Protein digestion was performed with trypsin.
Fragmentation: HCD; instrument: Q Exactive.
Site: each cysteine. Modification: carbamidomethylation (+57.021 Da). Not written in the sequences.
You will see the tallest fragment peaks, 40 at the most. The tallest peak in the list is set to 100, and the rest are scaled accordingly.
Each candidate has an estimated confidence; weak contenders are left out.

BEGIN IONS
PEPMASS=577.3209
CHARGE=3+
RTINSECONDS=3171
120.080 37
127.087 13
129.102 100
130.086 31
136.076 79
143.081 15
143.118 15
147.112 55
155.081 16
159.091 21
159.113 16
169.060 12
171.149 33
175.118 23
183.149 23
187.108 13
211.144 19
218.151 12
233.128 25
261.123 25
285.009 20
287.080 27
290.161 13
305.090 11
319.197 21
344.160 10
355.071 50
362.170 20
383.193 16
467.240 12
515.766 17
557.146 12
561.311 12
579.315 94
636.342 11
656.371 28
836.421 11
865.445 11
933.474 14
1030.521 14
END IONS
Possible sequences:
#1 AKGQTLGPLDGIPYTAK [very likely, 90%]
Chemical formula: C78H128N20O24
Monoisotopic mass: 1728.9410 Da
Precursor mass error: -0.1 ppm
Explained intensity: 53%
Order taken from the database: A1-G7, P8-I12, P13-Y14
Interpreted peaks: 120.080 [b3-H2O^2], 129.102 [y1-H2O], 130.086 [y1-NH3], 136.076 [immonium Y], 147.112 [y1], 218.151 [y2], 290.161 [y5^2], 319.197 [y3], 344.160 [PYT-H2O internal], 362.170 [PYT internal], 383.193 [GPLD internal], 561.311 [y5-H2O], 579.315 [y5], 656.371 [b7]